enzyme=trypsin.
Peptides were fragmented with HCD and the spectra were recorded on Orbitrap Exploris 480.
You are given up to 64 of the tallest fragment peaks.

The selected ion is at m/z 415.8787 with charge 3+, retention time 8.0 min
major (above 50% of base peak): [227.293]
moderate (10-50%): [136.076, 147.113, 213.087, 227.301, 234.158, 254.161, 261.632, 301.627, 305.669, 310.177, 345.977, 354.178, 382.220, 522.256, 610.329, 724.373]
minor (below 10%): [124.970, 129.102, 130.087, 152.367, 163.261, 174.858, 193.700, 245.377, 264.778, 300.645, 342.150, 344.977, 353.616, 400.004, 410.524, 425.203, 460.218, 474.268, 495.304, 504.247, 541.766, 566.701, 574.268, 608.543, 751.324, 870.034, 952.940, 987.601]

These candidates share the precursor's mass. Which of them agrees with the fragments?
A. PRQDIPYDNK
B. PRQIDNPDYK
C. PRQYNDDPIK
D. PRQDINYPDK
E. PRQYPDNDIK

(B)
b and y ions matched to peaks: 5 for A, 12 for B, 3 for C, 8 for D and 3 for E.

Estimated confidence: high, 99%
Assignments:
y1	147.113
y2	310.177
y3	425.203
y4	522.256
y4++	261.632
y6	751.324
b2	254.161
b3	382.220
b4	495.304
b5	610.329
b5++	305.669
b6	724.373
y1-H2O	129.102
y1-NH3	130.087
y4-H2O	504.247
b6-NH3++	354.178
b8-NH3++	460.218
PD internal	213.087
immonium Y	136.076